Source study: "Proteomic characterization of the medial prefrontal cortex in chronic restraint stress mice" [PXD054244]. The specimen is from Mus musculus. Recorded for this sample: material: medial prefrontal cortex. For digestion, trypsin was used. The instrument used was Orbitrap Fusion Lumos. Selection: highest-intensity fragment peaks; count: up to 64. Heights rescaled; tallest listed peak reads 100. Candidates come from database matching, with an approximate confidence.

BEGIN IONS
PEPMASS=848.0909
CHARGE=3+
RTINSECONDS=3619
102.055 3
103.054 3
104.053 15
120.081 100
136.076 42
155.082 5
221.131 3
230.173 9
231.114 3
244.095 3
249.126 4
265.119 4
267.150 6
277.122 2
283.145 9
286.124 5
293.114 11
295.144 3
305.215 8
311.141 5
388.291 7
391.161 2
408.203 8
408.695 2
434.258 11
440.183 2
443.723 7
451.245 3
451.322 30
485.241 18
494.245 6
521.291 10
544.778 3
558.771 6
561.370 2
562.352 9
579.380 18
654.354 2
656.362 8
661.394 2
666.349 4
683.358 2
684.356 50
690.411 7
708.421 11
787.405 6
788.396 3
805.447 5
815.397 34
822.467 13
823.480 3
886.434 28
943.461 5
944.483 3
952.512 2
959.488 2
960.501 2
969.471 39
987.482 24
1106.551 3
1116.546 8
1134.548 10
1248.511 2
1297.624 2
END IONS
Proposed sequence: [TMTpro]-ESYMATFYEFFNEQK[TMTpro] 0.99
Molecular formula: C106[13C]14H170N20[15N]4O34S; Mass error: +4.9 ppm; Share of listed intensity explained: 84%; Backbone bonds with an ion: 12 of 14; From protein: Ras GTPase-activating protein 3 (Rasa3, Q60790); Location: 535-549; Order taken from the database: E9-F11
Peak identities:
mz,ion
102.055,imm E
104.053,imm M
120.081,imm F
136.076,imm Y
221.131,int(TF-CO)
231.114,int(TF-H2O)
244.095,int(NE)
249.126,int(TF)
265.119,int(YE-CO)
267.150,int(FF-CO)
277.122,int(EF)
283.145,int(FY-CO)
293.114,int(YE)
295.144,int(FF)
305.215,cleaved tag
311.141,int(FY)
391.161,int(FNE)
434.258,b1
440.183,int(FYE)
451.322,y1
521.291,b2
561.370,y2-H2O
562.352,y2-NH3
579.380,y2
656.362,a3
666.349,b3-H2O
684.356,b3
690.411,y3-H2O
708.421,y3
787.405,a4
805.447,y4-NH3
815.397,b4
822.467,y4
886.434,b5
952.512,y5-NH3
959.488,a6
969.471,b6-H2O
987.482,b6
1106.551,a7
1116.546,b7-H2O
1134.548,b7
1297.624,b8